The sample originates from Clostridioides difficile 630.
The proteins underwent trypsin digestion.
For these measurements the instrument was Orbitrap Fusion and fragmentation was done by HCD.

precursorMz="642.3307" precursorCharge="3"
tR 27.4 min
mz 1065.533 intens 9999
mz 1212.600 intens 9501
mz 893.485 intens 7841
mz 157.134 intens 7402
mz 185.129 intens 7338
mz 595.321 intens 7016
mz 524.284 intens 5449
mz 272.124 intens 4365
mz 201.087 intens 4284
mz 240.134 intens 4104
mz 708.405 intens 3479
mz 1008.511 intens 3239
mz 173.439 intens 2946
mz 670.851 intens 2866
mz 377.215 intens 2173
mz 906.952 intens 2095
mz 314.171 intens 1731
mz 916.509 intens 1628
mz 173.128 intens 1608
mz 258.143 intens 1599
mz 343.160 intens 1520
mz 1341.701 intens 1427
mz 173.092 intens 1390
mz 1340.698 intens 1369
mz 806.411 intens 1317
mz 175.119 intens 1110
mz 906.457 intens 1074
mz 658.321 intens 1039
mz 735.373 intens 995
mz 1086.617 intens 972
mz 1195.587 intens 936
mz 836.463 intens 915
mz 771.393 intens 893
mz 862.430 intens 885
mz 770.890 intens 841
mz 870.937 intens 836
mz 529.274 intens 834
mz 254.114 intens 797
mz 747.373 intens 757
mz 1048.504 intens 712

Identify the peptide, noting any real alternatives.
IAEAAEKFGN[+0.9840]GQLAFTTR
Confidence: 0.99

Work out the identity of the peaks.
a2: 157.134
int. AE-CO: 173.092
y1: 175.119
b2: 185.129
int. AE: 201.087
int. EK-H2O: 240.134
int. AEA-H2O: 254.114
int. EK: 258.143
int. AEA: 272.124
b3: 314.171
int. AEAA: 343.160
y3: 377.215
y4: 524.284
y5: 595.321
y12 2+: 670.851
y6: 708.405
y13 2+: 735.373
y14 2+: 770.890
y14 2+ M+1: 771.393
y15 2+: 806.411
y7: 836.463
y16 2+: 870.937
y8: 893.485
y17 2+: 906.457
y17 2+ M+1: 906.952
y9: 1008.511
y10-NH3: 1048.504
y10: 1065.533
y11: 1212.600
y12: 1340.698
y12 M+1: 1341.701

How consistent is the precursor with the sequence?
The error is +0.6 ppm, given a calculated m/z of 642.3303.

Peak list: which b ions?
b2 and b3.

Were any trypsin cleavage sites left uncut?
Count: 1. Location: after K7.